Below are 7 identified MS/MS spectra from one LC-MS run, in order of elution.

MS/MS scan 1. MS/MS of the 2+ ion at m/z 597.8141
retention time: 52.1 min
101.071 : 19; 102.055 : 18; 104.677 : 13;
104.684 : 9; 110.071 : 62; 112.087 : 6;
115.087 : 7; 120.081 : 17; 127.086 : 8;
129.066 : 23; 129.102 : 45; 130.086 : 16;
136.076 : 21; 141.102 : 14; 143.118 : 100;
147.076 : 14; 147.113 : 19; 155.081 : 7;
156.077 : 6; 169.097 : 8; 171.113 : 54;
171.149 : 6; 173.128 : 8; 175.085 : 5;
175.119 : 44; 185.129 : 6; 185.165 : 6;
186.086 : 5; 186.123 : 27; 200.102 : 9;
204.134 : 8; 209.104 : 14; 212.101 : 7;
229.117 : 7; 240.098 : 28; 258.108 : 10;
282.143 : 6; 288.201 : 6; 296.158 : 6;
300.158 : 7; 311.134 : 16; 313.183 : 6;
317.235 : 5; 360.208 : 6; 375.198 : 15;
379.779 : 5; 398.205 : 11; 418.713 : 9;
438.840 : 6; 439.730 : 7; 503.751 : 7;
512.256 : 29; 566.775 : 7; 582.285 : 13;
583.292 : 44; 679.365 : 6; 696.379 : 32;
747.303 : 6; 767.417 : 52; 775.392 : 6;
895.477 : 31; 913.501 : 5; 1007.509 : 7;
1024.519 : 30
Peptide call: AVEQALAHAER (high)
PTMs: none; Calculated mass: 1193.6153 Da; Mass error: -1.4 ppm; Organism: Bordetella bronchiseptica
Annotation:
imm. Q 101.071
imm. E 102.055
imm. H 110.071
imm. R-NH3 112.087
a2 143.118
b2 171.113
y1 175.119
int(AL) 185.129
int(QA) 200.102
int(AH) 209.104
int(VE) 229.117
int(EQ-H2O) 240.098
int(EQ) 258.108
b3-H2O 282.143
b3 300.158
y3 375.198
y8-NH3²⁺ 439.730
y9-H2O²⁺ 503.751
y4 512.256
y5 583.292
y6 696.379
y7 767.417
y8 895.477
y9 1024.519

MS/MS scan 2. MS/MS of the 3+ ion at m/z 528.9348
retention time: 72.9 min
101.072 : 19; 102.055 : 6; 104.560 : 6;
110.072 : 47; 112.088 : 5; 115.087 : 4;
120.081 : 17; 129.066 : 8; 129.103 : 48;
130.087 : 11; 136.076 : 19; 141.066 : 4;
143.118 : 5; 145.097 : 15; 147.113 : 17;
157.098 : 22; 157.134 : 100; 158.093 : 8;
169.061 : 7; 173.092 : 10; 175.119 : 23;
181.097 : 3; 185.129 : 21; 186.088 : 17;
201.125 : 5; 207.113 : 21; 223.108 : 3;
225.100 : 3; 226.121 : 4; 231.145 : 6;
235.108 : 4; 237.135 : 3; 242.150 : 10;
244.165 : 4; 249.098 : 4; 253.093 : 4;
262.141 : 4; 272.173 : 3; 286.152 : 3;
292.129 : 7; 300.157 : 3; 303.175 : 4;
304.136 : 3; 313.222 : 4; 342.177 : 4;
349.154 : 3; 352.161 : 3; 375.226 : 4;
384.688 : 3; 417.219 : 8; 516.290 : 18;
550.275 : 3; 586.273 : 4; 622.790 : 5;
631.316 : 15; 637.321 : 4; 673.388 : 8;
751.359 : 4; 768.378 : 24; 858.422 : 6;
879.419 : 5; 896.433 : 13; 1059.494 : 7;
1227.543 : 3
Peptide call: AIGVGQYQHDVNQR (high)
PTMs: none; Calculated mass: 1583.7805 Da; Mass error: +1.3 ppm; Organism: Bordetella bronchiseptica
Annotation:
imm. Q 101.072
imm. H 110.072
imm. R-NH3 112.088
int(GV-CO) 129.103
imm. Y 136.076
int(GV) 157.098
a2 157.134
y1-NH3 158.093
y1 175.119
b2 185.129
int(GQ) 186.088
int(HD-CO) 225.100
b3 242.150
int(HD) 253.093
y2-NH3 286.152
int(QY) 292.129
y2 303.175
int(VNQ) 342.177
int(HDV) 352.161
y6²⁺ 384.688
y3 417.219
y4 516.290
y10²⁺ 622.790
y5 631.316
y6-NH3 751.359
y6 768.378
y7-NH3 879.419
y7 896.433
y8 1059.494
y10-NH3 1227.543

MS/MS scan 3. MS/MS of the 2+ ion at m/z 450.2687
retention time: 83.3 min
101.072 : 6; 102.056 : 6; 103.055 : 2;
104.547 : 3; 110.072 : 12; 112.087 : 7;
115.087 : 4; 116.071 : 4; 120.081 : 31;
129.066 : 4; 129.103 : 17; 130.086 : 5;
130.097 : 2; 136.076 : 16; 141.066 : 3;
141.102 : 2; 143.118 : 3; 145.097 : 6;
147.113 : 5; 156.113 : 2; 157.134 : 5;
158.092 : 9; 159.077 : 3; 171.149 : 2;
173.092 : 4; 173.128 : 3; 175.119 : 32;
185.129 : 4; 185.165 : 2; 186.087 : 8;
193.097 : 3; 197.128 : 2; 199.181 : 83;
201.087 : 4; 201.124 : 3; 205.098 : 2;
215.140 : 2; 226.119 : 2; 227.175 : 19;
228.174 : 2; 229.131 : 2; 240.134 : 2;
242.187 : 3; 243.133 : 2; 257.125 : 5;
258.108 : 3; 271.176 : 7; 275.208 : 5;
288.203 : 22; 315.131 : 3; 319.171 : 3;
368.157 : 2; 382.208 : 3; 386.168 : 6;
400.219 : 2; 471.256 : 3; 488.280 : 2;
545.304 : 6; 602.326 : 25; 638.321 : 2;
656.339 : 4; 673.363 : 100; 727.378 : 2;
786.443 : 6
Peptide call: LIAGGAELR (high)
PTMs: none; Calculated mass: 898.5236 Da; Mass error: -0.9 ppm; Organism: Bordetella bronchiseptica
Annotation:
int(AG-CO) 101.072
imm. E 102.056
imm. R-NH3 112.087
int(AG) 129.066
int(IA-CO) 157.134
y1-NH3 158.092
int(AE-CO) 173.092
y1 175.119
int(IA) 185.129
int(AGG) 186.087
a2 199.181
int(AE) 201.087
int(EL-CO) 215.140
b2 227.175
int(EL) 243.133
int(AGGA) 257.125
int(GAE) 258.108
y2-NH3 271.176
y2 288.203
int(GGAE) 315.131
y3-NH3 400.219
y4-NH3 471.256
y4 488.280
y5 545.304
y6 602.326
y7-NH3 656.339
y7 673.363
y8 786.443

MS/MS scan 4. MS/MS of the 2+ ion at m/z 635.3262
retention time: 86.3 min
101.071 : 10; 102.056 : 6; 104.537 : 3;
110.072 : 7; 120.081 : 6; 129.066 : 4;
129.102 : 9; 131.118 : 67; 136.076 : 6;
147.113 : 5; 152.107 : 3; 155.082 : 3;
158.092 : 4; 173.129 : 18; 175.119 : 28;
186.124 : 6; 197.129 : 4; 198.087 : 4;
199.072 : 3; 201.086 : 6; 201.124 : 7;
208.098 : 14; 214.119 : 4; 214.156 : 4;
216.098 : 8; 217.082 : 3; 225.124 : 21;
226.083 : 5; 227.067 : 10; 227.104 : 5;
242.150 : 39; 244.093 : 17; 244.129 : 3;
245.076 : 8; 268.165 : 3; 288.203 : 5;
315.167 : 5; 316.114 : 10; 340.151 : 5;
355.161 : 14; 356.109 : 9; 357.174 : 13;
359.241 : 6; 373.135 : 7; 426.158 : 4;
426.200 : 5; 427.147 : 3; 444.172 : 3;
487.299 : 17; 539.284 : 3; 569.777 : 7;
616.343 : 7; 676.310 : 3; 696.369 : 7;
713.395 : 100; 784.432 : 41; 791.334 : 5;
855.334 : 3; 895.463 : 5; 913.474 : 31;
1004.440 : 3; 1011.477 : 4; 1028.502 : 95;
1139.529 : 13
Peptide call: LQDEAPEQALR (high)
PTMs: none; Calculated mass: 1268.6361 Da; Mass error: +1.4 ppm; Organism: Bordetella bronchiseptica
Annotation:
imm. Q 101.071
imm. E 102.056
y1-NH3 158.092
y1 175.119
int(EA) 201.086
a2 214.156
int(QD-CO) 216.098
int(DE-CO) 217.082
b2-NH3 225.124
int(DE-H2O) 227.067
int(PE) 227.104
b2 242.150
int(QD) 244.093
int(DE) 245.076
y2 288.203
int(DEA) 316.114
b3-NH3 340.151
int(PEQ) 355.161
b3 357.174
y3 359.241
int(QDE) 373.135
int(APEQ) 426.200
int(QDEA) 444.172
y4 487.299
int(PEQAL) 539.284
y10-H2O²⁺ 569.777
y5 616.343
y6-NH3 696.369
y6 713.395
y7 784.432
y8-H2O 895.463
y8 913.474
y9-NH3 1011.477
y9 1028.502
y10-NH3 1139.529

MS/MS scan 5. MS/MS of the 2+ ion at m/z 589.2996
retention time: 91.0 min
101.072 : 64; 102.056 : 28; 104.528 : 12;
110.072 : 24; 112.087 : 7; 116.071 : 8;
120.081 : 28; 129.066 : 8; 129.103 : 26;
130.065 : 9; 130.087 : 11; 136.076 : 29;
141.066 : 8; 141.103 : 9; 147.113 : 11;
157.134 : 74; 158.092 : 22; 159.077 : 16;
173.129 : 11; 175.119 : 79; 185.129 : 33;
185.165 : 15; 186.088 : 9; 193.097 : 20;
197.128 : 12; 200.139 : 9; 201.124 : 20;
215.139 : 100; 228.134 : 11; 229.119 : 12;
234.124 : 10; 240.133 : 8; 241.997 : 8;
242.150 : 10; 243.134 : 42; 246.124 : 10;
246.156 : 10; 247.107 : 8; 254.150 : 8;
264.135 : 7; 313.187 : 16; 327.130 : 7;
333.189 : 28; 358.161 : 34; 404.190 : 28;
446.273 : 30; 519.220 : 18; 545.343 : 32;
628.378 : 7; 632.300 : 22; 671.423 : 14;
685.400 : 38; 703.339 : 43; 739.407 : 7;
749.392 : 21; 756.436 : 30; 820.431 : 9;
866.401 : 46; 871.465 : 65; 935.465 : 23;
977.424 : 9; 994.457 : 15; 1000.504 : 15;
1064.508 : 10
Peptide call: LEDAGM[Oxidation]VISAR (high)
PTMs: oxidation on M6; Calculated mass: 1176.5809 Da; Mass error: +3.2 ppm; Organism: Bordetella bronchiseptica
Annotation:
imm. E 102.056
imm. R-NH3 112.087
y1-NH3 158.092
y1 175.119
a2 215.139
b2 243.134
y2 246.156
y3 333.189
b3 358.161
y4 446.273
y5 545.343
y6-CH4SO 628.378
y7-CH4SO 685.400
y7 749.392
y8-CH4SO 756.436
y8 820.431
y9-CH4SO 871.465
y9 935.465
y10-CH4SO 1000.504
y10 1064.508
Probably co-isolated: ALQYAIDNDR [z=2] - b2 185.129, b3 313.187, y3 404.190, y4 519.220, y5 632.300, y6 703.339, y7 866.401, y8 994.457

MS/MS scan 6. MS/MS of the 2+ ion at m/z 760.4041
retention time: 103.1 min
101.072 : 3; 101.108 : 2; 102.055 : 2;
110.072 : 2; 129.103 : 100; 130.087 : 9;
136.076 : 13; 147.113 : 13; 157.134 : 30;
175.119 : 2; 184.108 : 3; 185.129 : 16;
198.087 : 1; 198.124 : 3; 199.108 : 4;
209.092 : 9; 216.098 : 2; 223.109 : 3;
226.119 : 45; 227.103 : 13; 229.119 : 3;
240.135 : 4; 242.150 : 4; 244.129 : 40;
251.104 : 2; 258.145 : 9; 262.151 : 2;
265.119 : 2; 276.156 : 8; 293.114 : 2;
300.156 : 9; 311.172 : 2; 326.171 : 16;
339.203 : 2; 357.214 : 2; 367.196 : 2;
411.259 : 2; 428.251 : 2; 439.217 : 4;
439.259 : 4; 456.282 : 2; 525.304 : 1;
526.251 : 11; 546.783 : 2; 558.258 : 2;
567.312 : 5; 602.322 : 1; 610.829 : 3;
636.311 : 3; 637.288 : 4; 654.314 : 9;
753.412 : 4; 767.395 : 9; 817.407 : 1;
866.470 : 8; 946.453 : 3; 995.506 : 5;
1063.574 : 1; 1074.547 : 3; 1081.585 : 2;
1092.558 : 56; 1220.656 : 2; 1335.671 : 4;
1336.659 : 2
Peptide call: ALDKPEVLQSYEK (high)
PTMs: none; Calculated mass: 1518.7930 Da; Mass error: +0.4 ppm; Organism: Bordetella bronchiseptica
Annotation:
imm. Q 101.072
imm. K 101.108
imm. E 102.055
y1-H2O 129.103
y1-NH3 130.087
imm. Y 136.076
y1 147.113
a2 157.134
b2 185.129
int(QS-H2O) 198.087
int(PE-CO) 199.108
int(PE-H2O) 209.092
int(QS) 216.098
int(SY-CO) 223.109
int(PE) 227.103
int(LD) 229.119
int(LQ) 242.150
int(DK) 244.129
int(SY) 251.104
y2-H2O 258.145
int(YE-CO) 265.119
y2 276.156
int(YE) 293.114
b3 300.156
int(PEV) 326.171
int(LDK) 357.214
b4 428.251
y3 439.217
b5 525.304
y4 526.251
y9²⁺ 546.783
int(PEVLQ) 567.312
y10-NH3²⁺ 602.322
y10²⁺ 610.829
y5-NH3 637.288
y5 654.314
b7 753.412
y6 767.395
y7 866.470
y8 995.506
b10-H2O 1063.574
y9-H2O 1074.547
b10 1081.585
y9 1092.558
y10 1220.656
y11 1335.671

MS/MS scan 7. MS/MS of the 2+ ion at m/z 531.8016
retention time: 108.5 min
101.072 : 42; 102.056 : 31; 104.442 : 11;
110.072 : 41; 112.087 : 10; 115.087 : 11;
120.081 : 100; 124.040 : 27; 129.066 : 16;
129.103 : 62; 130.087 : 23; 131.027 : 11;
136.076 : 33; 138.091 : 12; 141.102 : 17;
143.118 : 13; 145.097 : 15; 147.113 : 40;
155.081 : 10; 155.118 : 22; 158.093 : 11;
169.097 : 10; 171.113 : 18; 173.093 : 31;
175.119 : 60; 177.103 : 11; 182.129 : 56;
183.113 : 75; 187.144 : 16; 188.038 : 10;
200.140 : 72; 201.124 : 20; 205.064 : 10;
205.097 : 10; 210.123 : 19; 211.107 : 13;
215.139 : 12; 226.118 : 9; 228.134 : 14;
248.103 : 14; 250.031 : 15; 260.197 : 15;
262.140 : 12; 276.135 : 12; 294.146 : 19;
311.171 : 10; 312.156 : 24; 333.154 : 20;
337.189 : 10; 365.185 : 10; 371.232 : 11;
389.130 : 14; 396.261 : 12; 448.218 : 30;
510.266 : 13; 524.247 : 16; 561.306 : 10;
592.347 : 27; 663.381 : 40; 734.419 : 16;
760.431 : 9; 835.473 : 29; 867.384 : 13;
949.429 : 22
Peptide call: QVTAAGFQLK (high)
PTMs: none; Calculated mass: 1061.5869 Da; Mass error: +1.6 ppm; Organism: Bordetella bronchiseptica
Annotation:
a1 101.072
imm. F 120.081
y1-H2O 129.103
y1-NH3 130.087
y1 147.113
a2 200.140
b2-H2O 210.123
b2-NH3 211.107
b2 228.134
y2 260.197
int(AGF) 276.135
b3-H2O 311.171
b3-NH3 312.156
int(GFQ) 333.154
y3-NH3 371.232
b6-H2O 510.266
y5 592.347
y6 663.381
y7 734.419
y8 835.473

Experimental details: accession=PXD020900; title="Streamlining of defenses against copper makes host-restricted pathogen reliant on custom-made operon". Species of origin: Bordetella bronchiseptica. Conditions of this sample: material: cells; medium: Stainer-Scholte medium. The enzyme used for digestion was trypsin. Acquisition was done on Q Exactive.